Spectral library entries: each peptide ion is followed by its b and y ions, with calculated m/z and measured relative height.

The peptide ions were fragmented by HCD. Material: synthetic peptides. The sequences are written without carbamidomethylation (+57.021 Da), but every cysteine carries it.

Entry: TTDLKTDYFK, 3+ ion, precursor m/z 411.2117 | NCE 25
147.113	17	y1
203.103	22	b2
294.181	11	y2
318.130	5	b3
337.163	2	y5 2+
401.211	18	y6 2+
457.245	20	y3
457.753	61	y7 2+
515.266	100	y8 2+
565.790	95	y9 2+
572.271	10	y4
673.319	43	y5
801.414	21	y6
914.498	5	y7

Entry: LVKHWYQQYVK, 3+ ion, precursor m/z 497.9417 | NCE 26
147.113	21	y1
213.160	13	b2
239.660	2	b4 2+
246.181	6	y2
332.700	4	b5 2+
409.245	6	y3
414.232	6	b6 2+
478.261	2	b7 2+
478.314	6	b4
507.756	6	y7 2+
537.303	9	y4
542.290	11	b8 2+
576.285	54	y8 2+
623.822	13	b9 2+
640.333	100	y9 2+
664.393	4	b5
665.362	23	y5
673.356	8	b10 2+
689.867	66	y10 2+
827.456	1	b6
828.425	18	y6
955.515	1	b7
1014.504	16	y7
1151.563	6	y8

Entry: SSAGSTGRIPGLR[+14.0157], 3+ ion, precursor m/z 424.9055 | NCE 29
175.071	11	b2
189.135	6	y1
359.240	2	y3
391.753	5	y7 2+
442.277	8	y8 2+
456.293	7	y4
485.793	16	y9 2+
514.304	73	y10 2+
549.823	100	y11 2+
569.377	3	y5
593.339	22	y12 2+